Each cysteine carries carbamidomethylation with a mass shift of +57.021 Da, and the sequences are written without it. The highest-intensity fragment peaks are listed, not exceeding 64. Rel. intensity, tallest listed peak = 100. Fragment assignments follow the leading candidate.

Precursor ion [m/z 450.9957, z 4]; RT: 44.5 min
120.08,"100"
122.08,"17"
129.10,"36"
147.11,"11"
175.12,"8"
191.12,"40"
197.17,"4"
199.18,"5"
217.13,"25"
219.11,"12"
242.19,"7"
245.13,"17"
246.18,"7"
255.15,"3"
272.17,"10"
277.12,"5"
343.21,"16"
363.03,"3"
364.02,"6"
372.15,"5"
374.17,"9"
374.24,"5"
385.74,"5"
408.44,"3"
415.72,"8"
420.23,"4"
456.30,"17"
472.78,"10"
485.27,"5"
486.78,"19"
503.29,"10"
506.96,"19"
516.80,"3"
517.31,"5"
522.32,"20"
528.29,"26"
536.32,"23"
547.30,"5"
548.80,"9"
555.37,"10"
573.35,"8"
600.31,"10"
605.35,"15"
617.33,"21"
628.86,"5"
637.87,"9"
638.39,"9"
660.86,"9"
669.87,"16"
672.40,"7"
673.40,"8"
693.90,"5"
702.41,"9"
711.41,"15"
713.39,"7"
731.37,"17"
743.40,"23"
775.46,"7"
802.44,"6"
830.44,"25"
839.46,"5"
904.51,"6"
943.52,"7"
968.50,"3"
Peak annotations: y1 175.12, y2 272.17, y3 343.21, y4 456.30, y5 555.37, y6 702.41, y7 839.46, y7 2+ 420.23, y8 968.50, y9 2+ 548.80, y10 2+ 605.35, y11 2+ 669.87, y12 2+ 743.40, y13 3+ 528.29, b2 219.11, y2-NH3 255.15, y7-CH4SO 775.46, y8-CH4SO 904.51, y9-CH4SO 2+ 516.80, y10-CH4SO 2+ 573.35, y11-CH4SO 2+ 637.87, y11-H2O 2+ 660.86, y12-CH4SO 2+ 711.41, a2 191.12, int PF-CO 217.13, int IK 242.19, int PF 245.13, int FE 277.12, int PFE 374.17, F immonium 120.08
Peptide call: FAPFEIKEHM[Oxidation]VLAPR [0.99]
Modified residues: oxidation on M10
Elemental formula: C84H129N21O21S
Precursor error: +8.0 ppm
Bond coverage: 13 of 14
Protein: Chromatin assembly factor 1 subunit A (CHAF1A, Q13111)
Taxon: Homo sapiens
Precursor neutral mass: 1799.954 Da
Order not fixed by the main ion series: F1-A2

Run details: The sample originates from Homo sapiens. Digestion enzyme: trypsin. MS/MS fragmentation: HCD.